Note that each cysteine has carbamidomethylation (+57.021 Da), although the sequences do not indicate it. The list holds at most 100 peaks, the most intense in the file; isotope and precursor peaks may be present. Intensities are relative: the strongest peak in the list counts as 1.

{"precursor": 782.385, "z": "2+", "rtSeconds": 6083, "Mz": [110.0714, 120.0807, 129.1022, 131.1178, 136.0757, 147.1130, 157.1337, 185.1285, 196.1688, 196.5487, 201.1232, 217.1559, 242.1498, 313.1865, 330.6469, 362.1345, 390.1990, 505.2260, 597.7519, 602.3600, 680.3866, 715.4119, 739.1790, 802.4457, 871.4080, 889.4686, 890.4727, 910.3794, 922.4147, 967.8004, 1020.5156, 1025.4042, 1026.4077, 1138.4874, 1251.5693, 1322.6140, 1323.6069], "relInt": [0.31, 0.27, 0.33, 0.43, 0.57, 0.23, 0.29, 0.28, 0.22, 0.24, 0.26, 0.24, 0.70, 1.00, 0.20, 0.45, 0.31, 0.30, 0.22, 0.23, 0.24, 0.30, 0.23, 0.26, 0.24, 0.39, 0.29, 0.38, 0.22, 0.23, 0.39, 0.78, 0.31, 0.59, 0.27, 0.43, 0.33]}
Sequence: LQALLDFEEDGGEK
Probability correct: 90%
Elemental formula: C68H106N16O26
Monoisotopic mass: 1562.7464 Da
Backbone bonds with an ion: 8 of 13
Order taken from the database: L1-Q2, F7-E9, G11-E13
Assigned peaks: 147.1130 -> y1+ +K, 390.1990 -> y4+ +GGE, 505.2260 -> y5+ +D, 910.3794 -> y8+ +FEE, 1025.4042 -> y9+ +D, 1138.4874 -> y10+ +L, 1251.5693 -> y11+ +L, 1322.6140 -> y12+ +A, 242.1498 -> b2+ +LQ, 313.1865 -> b3+ +A, 129.1022 -> y1-H2O+, 157.1337 -> internal AL-CO, 185.1285 -> internal AL, 120.0807 -> imm(F), 1026.4077 -> y9+ isotope, 1323.6069 -> y12+ isotope

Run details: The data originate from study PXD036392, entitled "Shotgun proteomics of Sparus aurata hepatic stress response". In terms of species, the sample is from Sparus aurata. Digestion of the proteins employed trypsin. What were the spectra measured on? Q Exactive.